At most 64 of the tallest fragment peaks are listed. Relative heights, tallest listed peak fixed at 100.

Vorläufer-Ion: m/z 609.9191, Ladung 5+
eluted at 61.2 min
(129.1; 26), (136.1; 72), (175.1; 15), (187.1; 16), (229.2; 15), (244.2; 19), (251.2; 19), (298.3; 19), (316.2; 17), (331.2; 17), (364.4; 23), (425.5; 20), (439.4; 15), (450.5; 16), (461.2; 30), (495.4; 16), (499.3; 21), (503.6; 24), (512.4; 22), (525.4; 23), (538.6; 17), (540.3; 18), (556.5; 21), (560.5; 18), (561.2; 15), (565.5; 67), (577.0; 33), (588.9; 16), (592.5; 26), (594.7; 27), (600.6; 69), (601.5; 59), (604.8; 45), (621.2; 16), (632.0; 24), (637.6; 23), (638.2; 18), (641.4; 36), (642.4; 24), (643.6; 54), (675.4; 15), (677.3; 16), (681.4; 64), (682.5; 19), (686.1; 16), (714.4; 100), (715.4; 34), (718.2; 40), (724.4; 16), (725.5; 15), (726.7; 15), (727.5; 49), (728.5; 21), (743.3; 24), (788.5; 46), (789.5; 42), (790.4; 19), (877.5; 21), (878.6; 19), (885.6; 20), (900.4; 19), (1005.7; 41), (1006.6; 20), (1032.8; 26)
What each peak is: 175.1: y1; 727.5: y6; 364.4: y6++; 885.6: y8; 1032.8: y9; 565.5: y10++; 743.3: y13++; 538.6: y14+++; 577.0: y15+++; 900.4: y16++; 600.6: y16+++; 643.6: y17+++; 681.4: y18+++; 512.4: b4; 714.4: b6; 877.5: b7; 439.4: b7++; 1005.7: b8; 503.6: b8++; 495.4: b4-NH3; 136.1: imm. Y; 715.4: b6 M+1; 728.5: y6 M+1; 1006.6: b8 M+1
Candidate: LREISDYQLEADKLNQPFGTPEKPTR
Confidence: almost certain
Could also be: none close
Modifications: none; Elemental formula: C134H213N37O44; Calculated monoisotopic mass: 3044.5567 Da; Intensity explained: 49%; Residues the ladder does not order: L1-I4, S5-D6, L14-Q16, G19-T20, P21-T25

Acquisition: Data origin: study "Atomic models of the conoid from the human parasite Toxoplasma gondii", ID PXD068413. The material is from Toxoplasma gondii. Digestion: trypsin. Instrument used: Orbitrap Eclipse. MS2 resolution: low (0.5 m/z tolerance).